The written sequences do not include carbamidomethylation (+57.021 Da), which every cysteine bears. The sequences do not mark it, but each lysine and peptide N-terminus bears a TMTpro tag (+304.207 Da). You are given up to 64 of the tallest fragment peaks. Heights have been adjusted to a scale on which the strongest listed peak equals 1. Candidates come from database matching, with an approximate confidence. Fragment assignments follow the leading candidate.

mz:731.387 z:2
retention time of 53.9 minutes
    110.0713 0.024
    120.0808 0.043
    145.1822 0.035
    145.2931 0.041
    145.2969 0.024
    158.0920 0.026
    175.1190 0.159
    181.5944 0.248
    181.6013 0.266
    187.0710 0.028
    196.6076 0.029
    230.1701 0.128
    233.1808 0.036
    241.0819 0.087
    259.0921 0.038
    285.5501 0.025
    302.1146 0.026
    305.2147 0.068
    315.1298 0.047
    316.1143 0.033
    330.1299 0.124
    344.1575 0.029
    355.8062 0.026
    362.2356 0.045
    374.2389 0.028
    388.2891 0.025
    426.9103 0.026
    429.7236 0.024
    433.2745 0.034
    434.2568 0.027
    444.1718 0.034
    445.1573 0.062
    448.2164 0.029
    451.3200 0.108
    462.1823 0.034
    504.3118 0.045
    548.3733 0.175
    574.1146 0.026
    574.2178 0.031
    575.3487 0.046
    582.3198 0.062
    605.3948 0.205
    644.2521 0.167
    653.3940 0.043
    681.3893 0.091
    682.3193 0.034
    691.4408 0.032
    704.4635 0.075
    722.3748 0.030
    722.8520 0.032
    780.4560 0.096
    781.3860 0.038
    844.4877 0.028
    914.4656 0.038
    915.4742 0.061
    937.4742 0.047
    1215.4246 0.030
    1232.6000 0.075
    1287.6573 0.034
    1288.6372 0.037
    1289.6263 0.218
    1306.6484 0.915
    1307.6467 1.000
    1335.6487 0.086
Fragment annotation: 175.1190 [y1]; 448.2164 [y4]; 682.3193 [y6]; 781.3860 [y7]; 937.4742 [y9]; 362.2356 [b1]; 582.3198 [b3]; 681.3893 [b4]; 780.4560 [b5]; 1287.6573 [b10]; 158.0920 [y1-NH3]; 344.1575 [y3-NH3]; 653.3940 [a4]; 722.3748 [precursor-H2O^2]; 120.0808 [Imm-F]; 305.2147 [whole tag]
Peptide call: GYGVVFSSGER
Posterior probability: 90%
Mods: only the fixed ones | Share of listed intensity explained: 15% | Cleavages seen: 7 of 10 | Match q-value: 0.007 | Order taken from the database: F6-S7, S8-E10

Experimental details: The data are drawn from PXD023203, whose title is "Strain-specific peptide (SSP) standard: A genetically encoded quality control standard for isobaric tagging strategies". Taxon: Mus musculus. Conditions of this sample: material: liver; mixed channels: liver from 8 mouse strains (129S1/SvImJ, A/J, C57BL/6J, CAST/EiJ, NOD/ShiLtJ, NZO/HlLtJ, PWK/PhJ, WSB/EiJ). Protein digestion was performed with trypsin. The instrument was Orbitrap Eclipse, and the fragmentation method was HCD.